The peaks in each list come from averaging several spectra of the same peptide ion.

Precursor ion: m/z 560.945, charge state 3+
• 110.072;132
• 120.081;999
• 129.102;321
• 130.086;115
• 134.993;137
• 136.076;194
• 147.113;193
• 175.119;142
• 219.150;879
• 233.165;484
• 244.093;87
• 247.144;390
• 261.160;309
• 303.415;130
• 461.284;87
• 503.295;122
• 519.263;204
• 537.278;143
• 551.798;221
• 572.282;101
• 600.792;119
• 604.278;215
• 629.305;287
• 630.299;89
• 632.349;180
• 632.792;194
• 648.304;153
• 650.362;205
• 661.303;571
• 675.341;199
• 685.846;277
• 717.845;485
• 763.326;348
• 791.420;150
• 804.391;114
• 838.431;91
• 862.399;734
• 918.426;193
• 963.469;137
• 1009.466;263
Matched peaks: 147.113 [y1] | 461.284 [y4] | 791.420 [y7] | 963.469 [y9] | 604.278 [y11++] | 632.792 [y12++] | 661.303 [y13++] | 717.845 [y14++] | 247.144 [b2] | 129.102 [y1-H2O] | 130.086 [y1-NH3] | 572.282 [y11-CH4SO++] | 600.792 [y12-CH4SO++] | 629.305 [y13-CH4SO++] | 685.846 [y14-CH4SO++] | 219.150 [a2] | 120.081 [Imm-F]
Shortlist: {"FVIGGPM[Oxidation]GDC[Carbamidomethyl]GLTGRK": "99%"}
Modified residues: oxidation on M7 and carbamidomethylation on C10
Intensity explained: 53%
Residues the ladder does not order: F1-V2, P6-M7, G8-D9, C10-L12, T13-R15

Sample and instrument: The sample was prepared from Escherichia coli. Fragmentation mode: HCD.